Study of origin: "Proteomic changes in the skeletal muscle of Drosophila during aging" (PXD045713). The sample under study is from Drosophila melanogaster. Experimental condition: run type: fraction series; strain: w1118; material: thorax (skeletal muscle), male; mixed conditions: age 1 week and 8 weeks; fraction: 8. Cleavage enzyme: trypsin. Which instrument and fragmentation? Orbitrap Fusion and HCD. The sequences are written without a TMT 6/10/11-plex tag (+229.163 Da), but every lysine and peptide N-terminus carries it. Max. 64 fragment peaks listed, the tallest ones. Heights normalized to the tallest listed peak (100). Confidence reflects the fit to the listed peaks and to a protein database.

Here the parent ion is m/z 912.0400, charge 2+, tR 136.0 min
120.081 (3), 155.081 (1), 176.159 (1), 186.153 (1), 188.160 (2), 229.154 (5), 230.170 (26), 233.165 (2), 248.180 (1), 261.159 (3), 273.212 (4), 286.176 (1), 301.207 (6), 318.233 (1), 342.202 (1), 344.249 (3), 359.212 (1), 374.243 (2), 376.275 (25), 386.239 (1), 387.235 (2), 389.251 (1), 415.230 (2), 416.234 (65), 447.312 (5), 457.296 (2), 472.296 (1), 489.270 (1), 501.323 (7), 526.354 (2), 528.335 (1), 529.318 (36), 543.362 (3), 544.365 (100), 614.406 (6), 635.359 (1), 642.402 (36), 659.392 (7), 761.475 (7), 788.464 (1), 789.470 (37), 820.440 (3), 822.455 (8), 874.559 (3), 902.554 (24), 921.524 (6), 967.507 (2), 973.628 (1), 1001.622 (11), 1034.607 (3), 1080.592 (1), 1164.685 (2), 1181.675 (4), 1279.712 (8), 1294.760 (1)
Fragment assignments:
| m/z | ion |
|---|---|
| 376.275 | y(1) |
| 447.312 | y(2) |
| 544.365 | y(3) |
| 659.392 | y(4) |
| 822.455 | y(5) |
| 921.524 | y(6) |
| 1034.607 | y(7) |
| 1181.675 | y(8) |
| 1294.760 | y(9) |
| 301.207 | b(1) |
| 416.234 | b(2) |
| 529.318 | b(3) |
| 642.402 | b(4) |
| 789.470 | b(5) |
| 902.554 | b(6) |
| 1001.622 | b(7) |
| 1164.685 | b(8) |
| 1279.712 | b(9) |
| 526.354 | y(3)-H2O |
| 273.212 | a(1) |
| 501.323 | a(3) |
| 614.406 | a(4) |
| 761.475 | a(5) |
| 874.559 | a(6) |
| 973.628 | a(7) |
| 233.165 | IF-CO internal |
| 261.159 | IF internal |
| 342.202 | DII internal |
| 374.243 | IIF internal |
| 489.270 | DIIF internal |
| 120.081 | immonium F |
| 230.170 | intact tag |
Best hit: ADIIFLVYDPAK
Estimated confidence: 99%
Chemical formula: C82[13C]8H141N15[15N]2O22; Theoretical neutral mass: 1822.0646 Da; Bond coverage: 11 of 11; Order taken from the database: none